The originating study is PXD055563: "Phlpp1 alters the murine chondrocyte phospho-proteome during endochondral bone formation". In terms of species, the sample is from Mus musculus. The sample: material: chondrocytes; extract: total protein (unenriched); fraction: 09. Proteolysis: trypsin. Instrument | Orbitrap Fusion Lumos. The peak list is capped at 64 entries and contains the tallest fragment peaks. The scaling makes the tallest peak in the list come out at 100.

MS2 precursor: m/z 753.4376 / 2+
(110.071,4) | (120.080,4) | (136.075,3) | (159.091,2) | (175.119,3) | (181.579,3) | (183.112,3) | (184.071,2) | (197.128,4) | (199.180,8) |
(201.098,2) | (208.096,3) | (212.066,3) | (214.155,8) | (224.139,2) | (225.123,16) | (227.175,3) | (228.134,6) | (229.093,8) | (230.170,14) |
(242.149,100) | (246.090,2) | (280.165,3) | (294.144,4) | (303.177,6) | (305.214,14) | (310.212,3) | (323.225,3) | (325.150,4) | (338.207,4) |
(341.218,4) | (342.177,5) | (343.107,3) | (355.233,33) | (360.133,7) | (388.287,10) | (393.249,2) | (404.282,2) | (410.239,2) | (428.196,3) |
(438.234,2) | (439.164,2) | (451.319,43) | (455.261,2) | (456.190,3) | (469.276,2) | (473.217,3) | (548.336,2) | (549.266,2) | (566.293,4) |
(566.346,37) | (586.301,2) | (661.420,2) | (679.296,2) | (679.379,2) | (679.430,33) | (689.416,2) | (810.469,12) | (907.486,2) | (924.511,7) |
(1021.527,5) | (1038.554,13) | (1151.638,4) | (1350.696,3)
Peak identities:
y(1) +K[TMTpro]	451.32
y(2) +D	566.35
y(3) +L	679.43
y(4) +M	810.47
y(5) +N	924.51
y(6) +N	1038.55
y(7) +I	1151.64
b(2) +IQ	242.15
b(3) +L	355.23
y(2)-H2O	548.34
y(3)-H2O	661.42
y(5)-NH3	907.49
y(6)-NH3	1021.53
b(2)-H2O	224.14
b(2)-NH3	225.12
b(3)-NH3	338.21
b(6)-NH3	679.38
a(2)	214.16
internal LI-CO	199.18
internal NN-CO	201.10
internal LI	227.18
internal IN	228.13
internal NN	229.09
internal NM	246.09
internal LIN	341.22
internal INN	342.18
internal NNM	360.13
internal LINN	455.26
internal QLIN	469.28
internal INNM	473.22
cleaved tag	305.21
Best candidate: IQLINNMLDK[TMTpro] - 99%
Theoretical neutral mass: 1504.8608 Da
Mass error: -0.1 ppm
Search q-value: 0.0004
Species: Mus musculus
Order not shown by the fragments: I1-Q2